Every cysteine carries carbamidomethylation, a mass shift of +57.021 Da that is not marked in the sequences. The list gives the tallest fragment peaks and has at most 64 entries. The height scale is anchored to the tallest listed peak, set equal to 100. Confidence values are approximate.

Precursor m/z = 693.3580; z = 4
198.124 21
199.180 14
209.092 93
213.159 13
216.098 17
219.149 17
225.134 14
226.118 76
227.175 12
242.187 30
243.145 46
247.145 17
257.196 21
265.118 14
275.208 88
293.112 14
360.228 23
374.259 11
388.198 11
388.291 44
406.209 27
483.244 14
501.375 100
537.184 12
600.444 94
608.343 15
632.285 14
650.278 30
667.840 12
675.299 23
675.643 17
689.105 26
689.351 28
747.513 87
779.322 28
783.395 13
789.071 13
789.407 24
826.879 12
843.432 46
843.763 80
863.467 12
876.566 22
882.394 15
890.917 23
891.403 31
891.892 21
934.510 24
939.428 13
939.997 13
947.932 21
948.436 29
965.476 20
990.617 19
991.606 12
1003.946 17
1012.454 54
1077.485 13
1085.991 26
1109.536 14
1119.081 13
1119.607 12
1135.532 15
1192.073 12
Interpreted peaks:
int. LI-CO: 199.180
int. VL: 213.159
int. FV-CO: 219.149
b2-H2O: 225.134
b2-NH3: 226.118
int. LI: 227.175
int. IK: 242.187
b2: 243.145
int. FV: 247.145
y2-H2O: 257.196
int. YE-CO: 265.118
y2: 275.208
int. YE: 293.112
int. FVL: 360.228
y6(2+): 374.259
b3-H2O: 388.198
y3: 388.291
b3: 406.209
y4: 501.375
int. YEDE: 537.184
y5: 600.444
b15(3+): 632.285
b5: 650.278
b16(3+): 675.299
precursor-NH3(4+): 689.105
precursor-NH3(4+) 13C: 689.351
y6: 747.513
b6: 779.322
y19(3+): 789.071
y19(3+) 13C: 789.407
y20(3+): 843.432
y20(3+) 13C: 843.763
y7: 876.566
b14-NH3(2+): 882.394
b14(2+): 890.917
b15-NH3(2+): 939.428
y15(2+): 939.997
b15(2+): 947.932
b15(2+) 13C: 948.436
b16-NH3(2+): 1003.946
b16(2+): 1012.454
b17-NH3(2+): 1077.485
b17(2+): 1085.991
b18(2+): 1135.532
b19(2+): 1192.073
Proposed peptides:
* NKYEDEINKRTEMENEFVLIKK (prob. 99%)
Mods: none | Molecular formula: C121H196N32O40S | Calculated monoisotopic mass: 2769.4007 Da | Error: +0.8 ppm | Backbone bonds with an ion: 12 of 21 | Residues the ladder does not order: N1-K2, E4-D5, N8-E14

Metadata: The sample comes from Homo sapiens. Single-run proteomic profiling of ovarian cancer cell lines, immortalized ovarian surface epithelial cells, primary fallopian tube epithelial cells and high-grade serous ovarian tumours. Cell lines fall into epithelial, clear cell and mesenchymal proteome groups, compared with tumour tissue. Experimental condition: material: high-grade serous ovarian tumour tissue; clinical group: high-grade serous ovarian cancer. Protease: trypsin. Note that fragmentation was by HCD.